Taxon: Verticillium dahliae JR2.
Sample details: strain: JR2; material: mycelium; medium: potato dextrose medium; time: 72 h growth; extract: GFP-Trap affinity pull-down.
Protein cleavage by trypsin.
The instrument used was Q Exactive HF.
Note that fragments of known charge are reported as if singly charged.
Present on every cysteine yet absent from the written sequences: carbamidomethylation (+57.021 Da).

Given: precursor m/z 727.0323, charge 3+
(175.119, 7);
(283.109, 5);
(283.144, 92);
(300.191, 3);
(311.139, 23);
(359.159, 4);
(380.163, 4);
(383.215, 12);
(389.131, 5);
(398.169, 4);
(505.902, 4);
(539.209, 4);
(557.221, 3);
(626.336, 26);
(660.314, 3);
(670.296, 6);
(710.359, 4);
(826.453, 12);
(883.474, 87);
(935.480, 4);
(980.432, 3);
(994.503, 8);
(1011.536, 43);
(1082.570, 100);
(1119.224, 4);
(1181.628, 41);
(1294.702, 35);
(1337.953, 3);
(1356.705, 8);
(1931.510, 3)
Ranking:
#1 YFSEGDSVLVAQGVTGSVAHR (99%)
Chemical formula: C95H147N27O32; Calculated monoisotopic mass: 2178.0705 Da; Precursor mass error: +2.1 ppm; Matched intensity: 85%; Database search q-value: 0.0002; Source protein: Inosine-5'-monophosphate dehydrogenase (BJF96_g4353, A0A444S9X2); Species: Verticillium dahliae; Order not shown by the fragments: Y1-F2, E4-L9, V14-T15, G16-V18, A19-H20
Marked peaks: 175.119 y1 +R, 383.215 y3 +AH, 626.336 y6 +GSV, 826.453 y8 +VT, 883.474 y9 +G, 1011.536 y10 +Q, 1082.570 y11 +A, 1181.628 y12 +V, 311.139 b2 +YF, 398.169 b3 +S, 710.359 y7-NH3, 994.503 y10-NH3, 380.163 b3-H2O, 980.432 b9-H2O, 283.144 a2, 300.191 internal SVL, 359.159 internal GDSV, 389.131 internal SEGD